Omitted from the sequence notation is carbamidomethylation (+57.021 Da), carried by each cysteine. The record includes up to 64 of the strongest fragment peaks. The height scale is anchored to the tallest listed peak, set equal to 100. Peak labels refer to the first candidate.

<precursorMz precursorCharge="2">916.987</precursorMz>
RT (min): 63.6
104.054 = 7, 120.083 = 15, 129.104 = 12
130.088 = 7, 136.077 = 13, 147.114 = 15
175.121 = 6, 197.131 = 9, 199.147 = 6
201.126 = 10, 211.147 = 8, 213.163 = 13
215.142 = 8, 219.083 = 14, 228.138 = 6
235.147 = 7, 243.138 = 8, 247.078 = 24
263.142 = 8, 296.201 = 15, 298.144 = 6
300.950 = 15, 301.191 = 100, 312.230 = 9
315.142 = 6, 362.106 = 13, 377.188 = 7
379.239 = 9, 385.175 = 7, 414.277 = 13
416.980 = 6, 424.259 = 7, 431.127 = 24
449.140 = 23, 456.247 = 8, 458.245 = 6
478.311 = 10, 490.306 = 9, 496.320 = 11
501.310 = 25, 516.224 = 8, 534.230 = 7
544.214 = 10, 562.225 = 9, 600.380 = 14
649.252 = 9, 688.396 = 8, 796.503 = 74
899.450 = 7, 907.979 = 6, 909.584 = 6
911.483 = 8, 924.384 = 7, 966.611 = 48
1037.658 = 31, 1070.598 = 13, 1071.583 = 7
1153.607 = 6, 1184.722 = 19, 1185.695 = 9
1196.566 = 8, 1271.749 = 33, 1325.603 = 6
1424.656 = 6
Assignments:
- 147.114: y(1)
- 301.191: y(3)
- 414.277: y(4)
- 501.310: y(5)
- 600.380: y(6)
- 796.503: y(8)
- 909.584: y(9)
- 966.611: y(10)
- 1037.658: y(11)
- 1184.722: y(12)
- 1271.749: y(13)
- 247.078: b(2)
- 362.106: b(3)
- 449.140: b(4)
- 562.225: b(5)
- 649.252: b(6)
- 924.384: b(9)
- 129.104: y(1)-18
- 130.088: y(1)-17
- 431.127: b(4)-18
- 544.214: b(5)-18
- 219.083: a(2)
- 534.230: a(5)
- 907.979: precursor-18^2
- 197.131: PV internal
- 199.147: VV internal
- 201.126: SL internal
- 211.147: IP internal
- 296.201: PVV internal
- 496.320: PVVSL internal
- 104.054: Imm-M
- 120.083: Imm-F
Likeliest peptide: DMDSLSFAGIPVVSLPGK, probability 0.99
Modified residues: none; Chemical formula: C82H133N19O26S; Monoisotopic mass: 1831.9390 Da; Explained intensity: 71%; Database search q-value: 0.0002; From protein: YafY family protein (RAK27_09435, A0AAW9K331); Location: 39-56; Species: Carnobacterium maltaromaticum; Observed mass: 1831.959 Da; Stretches of unproven order: D1-M2, P11-V12, P16-G17

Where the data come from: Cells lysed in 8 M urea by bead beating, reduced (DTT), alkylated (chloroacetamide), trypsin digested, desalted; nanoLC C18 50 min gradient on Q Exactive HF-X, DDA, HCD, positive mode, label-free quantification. Conditions of this sample: material: bacterial cells; medium: meat simulation medium; time: exponential growth phase. Enzymatic digestion was performed using trypsin. The peptide ions were fragmented by HCD; the mass spectrometer was Q Exactive HF-X.